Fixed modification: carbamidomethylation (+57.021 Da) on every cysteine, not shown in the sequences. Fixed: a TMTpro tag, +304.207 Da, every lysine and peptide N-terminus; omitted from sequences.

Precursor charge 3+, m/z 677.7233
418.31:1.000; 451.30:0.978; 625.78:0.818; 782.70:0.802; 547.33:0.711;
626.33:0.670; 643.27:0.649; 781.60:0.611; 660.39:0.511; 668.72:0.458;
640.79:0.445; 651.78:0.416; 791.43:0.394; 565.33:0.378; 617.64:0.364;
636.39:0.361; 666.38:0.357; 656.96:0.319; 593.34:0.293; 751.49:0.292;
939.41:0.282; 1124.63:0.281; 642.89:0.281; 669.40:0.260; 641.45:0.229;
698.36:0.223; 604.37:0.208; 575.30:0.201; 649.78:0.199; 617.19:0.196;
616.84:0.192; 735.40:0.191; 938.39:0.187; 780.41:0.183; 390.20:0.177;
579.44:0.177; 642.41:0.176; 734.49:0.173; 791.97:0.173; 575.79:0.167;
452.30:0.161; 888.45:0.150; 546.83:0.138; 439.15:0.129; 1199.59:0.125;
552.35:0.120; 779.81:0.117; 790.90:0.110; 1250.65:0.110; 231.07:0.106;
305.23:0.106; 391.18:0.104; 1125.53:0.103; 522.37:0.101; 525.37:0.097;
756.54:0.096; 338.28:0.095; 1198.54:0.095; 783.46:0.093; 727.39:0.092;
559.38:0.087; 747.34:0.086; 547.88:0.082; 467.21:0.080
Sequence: HLIIPDVGMDGQK
Confidence: 99%
PTMs: only the fixed ones
Molecular formula: C78[13C]14H153N19[15N]4O25S
Theoretical neutral mass: 2030.1480 Da
Precursor error: +0.0 ppm
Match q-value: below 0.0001
Order not shown by the fragments: H1-I4, P5-V7
Peak identities:
418.31:1.000 (unassigned); 451.30:0.978 (y1); 625.78:0.818 (y9^2); 782.70:0.802 (unassigned); 547.33:0.711 (b7^2);
626.33:0.670 (unassigned); 643.27:0.649 (unassigned); 781.60:0.611 (b4); 660.39:0.511 (unassigned); 668.72:0.458 (unassigned);
640.79:0.445 (b9^2); 651.78:0.416 (unassigned); 791.43:0.394 (unassigned); 565.33:0.378 (unassigned); 617.64:0.364 (unassigned);
636.39:0.361 (y3); 666.38:0.357 (unassigned); 656.96:0.319 (unassigned); 593.34:0.293 (unassigned); 751.49:0.292 (y4);
939.41:0.282 (y6); 1124.63:0.281 (unassigned); 642.89:0.281 (unassigned); 669.40:0.260 (unassigned); 641.45:0.229 (unassigned);
698.36:0.223 (b10^2); 604.37:0.208 (unassigned); 575.30:0.201 (b8^2); 649.78:0.199 (unassigned); 617.19:0.196 (unassigned);
616.84:0.192 (y9-H2O^2); 735.40:0.191 (unassigned); 938.39:0.187 (unassigned); 780.41:0.183 (unassigned); 390.20:0.177 (unassigned);
579.44:0.177 (y2); 642.41:0.176 (unassigned); 734.49:0.173 (unassigned); 791.97:0.173 (unassigned); 575.79:0.167 (unassigned);
452.30:0.161 (y1+i); 888.45:0.150 (unassigned); 546.83:0.138 (unassigned); 439.15:0.129 (unassigned); 1199.59:0.125 (unassigned);
552.35:0.120 (unassigned); 779.81:0.117 (unassigned); 790.90:0.110 (b12^2); 1250.65:0.110 (y9); 231.07:0.106 (unassigned);
305.23:0.106 (unassigned); 391.18:0.104 (unassigned); 1125.53:0.103 (unassigned); 522.37:0.101 (unassigned); 525.37:0.097 (unassigned);
756.54:0.096 (unassigned); 338.28:0.095 (unassigned); 1198.54:0.095 (unassigned); 783.46:0.093 (unassigned); 727.39:0.092 (b11^2);
559.38:0.087 (unassigned); 747.34:0.086 (unassigned); 547.88:0.082 (unassigned); 467.21:0.080 (unassigned)

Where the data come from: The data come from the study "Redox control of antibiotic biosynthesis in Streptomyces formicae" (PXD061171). Species of origin: Streptomyces formicae. The sample: material: whole-cell biomass; medium: SFM agar; time: 5 days growth. Peptides were produced with trypsin as the protease. Spectra were recorded on Orbitrap Eclipse using CID fragmentation. Fragment tolerance: 0.5 m/z.